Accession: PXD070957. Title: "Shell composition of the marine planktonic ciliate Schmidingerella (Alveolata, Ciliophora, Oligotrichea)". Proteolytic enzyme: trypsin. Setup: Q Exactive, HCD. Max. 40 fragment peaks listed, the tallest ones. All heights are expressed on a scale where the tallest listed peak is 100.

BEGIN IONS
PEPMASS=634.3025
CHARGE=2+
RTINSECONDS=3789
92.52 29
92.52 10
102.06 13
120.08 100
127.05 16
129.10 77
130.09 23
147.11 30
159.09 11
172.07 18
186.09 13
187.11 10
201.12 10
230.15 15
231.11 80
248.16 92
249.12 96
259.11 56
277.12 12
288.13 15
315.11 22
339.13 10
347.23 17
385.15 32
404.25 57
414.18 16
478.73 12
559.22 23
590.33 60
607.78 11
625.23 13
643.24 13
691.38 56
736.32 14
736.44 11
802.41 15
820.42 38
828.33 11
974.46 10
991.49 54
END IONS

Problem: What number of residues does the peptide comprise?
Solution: Peptide length = 11 residues.

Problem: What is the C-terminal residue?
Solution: K (lysine).

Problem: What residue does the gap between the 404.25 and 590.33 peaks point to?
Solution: Measured gap 186.08 versus residue mass 186.08: a match to tryptophan (W).

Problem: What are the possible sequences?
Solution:
1) EFGNETWGVTK: 99%

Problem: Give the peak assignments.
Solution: a1 102.06; imm. F 120.08; y1-18 129.10; y1-17 130.09; y1 147.11; imm. W 159.09; internal-GN 172.07; internal-VT 201.12; y2-18 230.15; y2 248.16; a2 249.12; b2-18 259.11; b2 277.12; internal-TW 288.13; y3 347.23; y4 404.25; b5-18 559.22; y5 590.33; y6 691.38; y7-18 802.41; y7 820.42; y9-17 974.46; y9 991.49

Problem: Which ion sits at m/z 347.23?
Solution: m/z 347.23 is identified as y3, representing the last 3 residues (VTK), charge 1+.

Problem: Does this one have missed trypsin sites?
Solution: There are none.

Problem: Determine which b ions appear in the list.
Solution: b2.